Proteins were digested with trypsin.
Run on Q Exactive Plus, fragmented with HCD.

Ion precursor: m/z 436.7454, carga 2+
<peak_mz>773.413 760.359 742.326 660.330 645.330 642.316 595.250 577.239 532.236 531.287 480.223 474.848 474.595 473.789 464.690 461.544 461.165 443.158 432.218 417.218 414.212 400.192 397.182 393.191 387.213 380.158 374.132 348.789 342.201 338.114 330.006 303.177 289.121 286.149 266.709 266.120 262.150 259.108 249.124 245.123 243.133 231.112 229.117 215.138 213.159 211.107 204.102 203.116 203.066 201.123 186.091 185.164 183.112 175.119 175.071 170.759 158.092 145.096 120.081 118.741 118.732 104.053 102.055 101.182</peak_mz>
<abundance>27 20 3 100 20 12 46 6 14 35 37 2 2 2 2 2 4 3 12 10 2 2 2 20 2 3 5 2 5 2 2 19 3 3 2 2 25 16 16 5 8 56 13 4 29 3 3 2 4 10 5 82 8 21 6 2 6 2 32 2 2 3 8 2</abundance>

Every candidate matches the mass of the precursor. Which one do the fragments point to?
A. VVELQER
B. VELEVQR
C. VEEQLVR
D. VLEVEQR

VLEVEQR, listed as D.

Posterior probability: 0.99
Peak assignments: 660.330 = y5 | 185.164 = a2 | 531.287 = y4 | 213.159 = b2 | 773.413 = y6 | 175.119 = y1 | 303.177 = y2 | 229.117 = EV internal | 642.316 = y5-H2O | 432.218 = y3 | 201.123 = EV-CO internal | 243.133 = LE internal | 102.055 = E immonium | 158.092 = y1-NH3 | 342.201 = b3 | 215.138 = LE-CO internal | 286.149 = y2-NH3 | 211.107 = EV-H2O internal | 414.212 = y3-H2O | 387.213 = y6^2